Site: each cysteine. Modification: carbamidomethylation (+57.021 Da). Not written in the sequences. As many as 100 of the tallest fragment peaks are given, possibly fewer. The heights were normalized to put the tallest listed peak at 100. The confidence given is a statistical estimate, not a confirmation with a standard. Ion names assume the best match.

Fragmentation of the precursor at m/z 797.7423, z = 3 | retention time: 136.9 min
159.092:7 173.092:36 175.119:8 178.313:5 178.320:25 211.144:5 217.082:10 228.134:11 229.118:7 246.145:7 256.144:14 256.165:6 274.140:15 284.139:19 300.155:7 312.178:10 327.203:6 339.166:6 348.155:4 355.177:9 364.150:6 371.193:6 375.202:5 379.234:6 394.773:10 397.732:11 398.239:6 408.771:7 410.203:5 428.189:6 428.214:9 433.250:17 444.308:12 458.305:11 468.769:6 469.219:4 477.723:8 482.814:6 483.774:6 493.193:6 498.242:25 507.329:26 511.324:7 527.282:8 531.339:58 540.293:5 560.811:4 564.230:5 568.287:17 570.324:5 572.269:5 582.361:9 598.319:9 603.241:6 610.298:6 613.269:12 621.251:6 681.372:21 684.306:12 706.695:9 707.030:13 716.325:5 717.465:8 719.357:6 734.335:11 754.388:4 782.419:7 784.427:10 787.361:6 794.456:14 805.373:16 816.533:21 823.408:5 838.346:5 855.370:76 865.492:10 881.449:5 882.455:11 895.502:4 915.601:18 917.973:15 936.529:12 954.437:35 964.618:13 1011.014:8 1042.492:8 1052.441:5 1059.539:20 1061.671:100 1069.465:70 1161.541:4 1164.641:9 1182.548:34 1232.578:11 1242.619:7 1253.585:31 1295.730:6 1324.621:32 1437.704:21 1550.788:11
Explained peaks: 855.37 = y8 | 1069.47 = y10 | 173.09 = b2 | 954.44 = y9 | 1182.55 = y11 | 1324.62 = y13 | 1253.59 = y12 | 498.24 = y4 | 1437.70 = y14 | 1059.54 = y21(2+) | 284.14 = internal PW | 568.29 = internal PWAGGV | 274.14 = b3 | 917.97 = y19(2+) | 256.14 = internal PW-CO | 707.03 = y21(3+)+i | 684.31 = y6 | 613.27 = y5 | 882.46 = y18(2+) | 1550.79 = y15 | 312.18 = y2 | 355.18 = internal PWA | 706.70 = y21(3+) | 175.12 = y1 | 477.72 = y9(2+) | 1011.01 = y20(2+) | 246.15 = a3 | 159.09 = imm(W) | 300.16 = internal AID | 229.12 = internal ID | 428.19 = y8(2+) | 610.30 = b6-H2O | 327.20 = internal GGVI | 371.19 = b4 | 256.17 = internal LAA | 719.36 = y14(2+) | 823.41 = b9-H2O | 1052.44 = y10-NH3 | 838.35 = y8-NH3 | 469.22 = internal PWAGG
Ranking: {"TATPWAGGVILAAIDVGNADGEHR": "99%"}
Chemical formula: C104H163N31O34
Explained intensity: 49%
Further peaks fit a co-eluting peptide: SEFEAGIAPTSAAVPPLAKPIVVGA [z=3] - 217.08 = b2 | 364.15 = b3 | 493.19 = b4 | 564.23 = b5 | 621.25 = b6 | 734.34 = b7 | 805.37 = b8 | 964.62 = y10 | 1061.67 = y11 | 1161.54 = b12 | 1232.58 = b13

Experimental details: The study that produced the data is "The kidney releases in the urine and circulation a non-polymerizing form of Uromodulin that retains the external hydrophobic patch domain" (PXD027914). Sample conditions: organism: Homo sapiens; method: Orbitrap Fusion Lumos, trypsin digest, EThcD. Digestion of the proteins employed trypsin. Fragmentation by HCD.